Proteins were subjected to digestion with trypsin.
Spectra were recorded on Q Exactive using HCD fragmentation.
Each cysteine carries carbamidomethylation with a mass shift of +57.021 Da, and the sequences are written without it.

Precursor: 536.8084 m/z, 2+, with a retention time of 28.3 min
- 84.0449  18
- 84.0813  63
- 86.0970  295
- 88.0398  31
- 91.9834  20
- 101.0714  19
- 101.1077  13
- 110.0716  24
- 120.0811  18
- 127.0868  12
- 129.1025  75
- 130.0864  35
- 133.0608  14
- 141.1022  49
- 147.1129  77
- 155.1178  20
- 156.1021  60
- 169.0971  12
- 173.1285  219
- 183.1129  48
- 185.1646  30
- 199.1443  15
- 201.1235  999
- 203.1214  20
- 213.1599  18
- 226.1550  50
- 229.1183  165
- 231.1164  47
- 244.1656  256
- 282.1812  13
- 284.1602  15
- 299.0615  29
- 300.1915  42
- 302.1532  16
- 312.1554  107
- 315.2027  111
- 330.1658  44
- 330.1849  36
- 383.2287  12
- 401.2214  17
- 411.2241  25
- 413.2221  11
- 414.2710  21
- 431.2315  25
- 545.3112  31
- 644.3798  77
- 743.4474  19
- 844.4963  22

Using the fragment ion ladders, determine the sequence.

Charge 2+ and m/z 536.8084 put the neutral mass of the precursor at 1071.602 Da.

y series, read from the C-terminus, starting from water plus a proton (19.018):
y1 147.1129: +128.0951 = K
y2 244.1656: +97.0527 = P
y3 315.2027: +71.0371 = A
y4 414.2710: +99.0683 = V
y5 545.3112: +131.0402 = M
y6 644.3798: +99.0686 = V
y7 743.4474: +99.0676 = V
y8 844.4963: +101.0489 = T
The whole peptide (MH+) lies 228.11 above the last y ion, matching a gap that could be D + L/I, or E + V, or M + P

b series, reading in from the N-terminus, initial value a proton (1.007):
b2 229.1183: +228.1110 = a gap that could be D + L/I, or E + V, or M + P
b3 330.1658: +101.0475 = T

So far the sequence reads <228.1110>TVVMVAPK, with masses in place of the unread parts.

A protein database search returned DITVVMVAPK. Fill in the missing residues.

228.1110 Da is DI, whose residues add up to 228.111.
Peptide mass: 1071.600 Da (calculated).

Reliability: near certain
What each peak is: 147.11 is y1, 244.17 is y2, 315.20 is y3, 414.27 is y4, 545.31 is y5, 644.38 is y6, 743.45 is y7, 844.50 is y8, 229.12 is b2, 330.17 is b3, 129.10 is y1-H2O, 130.09 is y1-NH3, 226.16 is y2-H2O, 312.16 is b3-H2O, 411.22 is b4-H2O, 88.04 is a1, 201.12 is a2, 141.10 is int(AP-CO), 169.10 is int(AP), 199.14 is int(VV), 203.12 is int(VM-CO), 231.12 is int(VM), 282.18 is int(TVV-H2O), 300.19 is int(TVV), 302.15 is int(MVA), 330.18 is int(VVM), 401.22 is int(VMVA), 431.23 is int(TVVM), 84.08 is imm(K-NH3), 86.10 is imm(L/I), 101.11 is imm(K)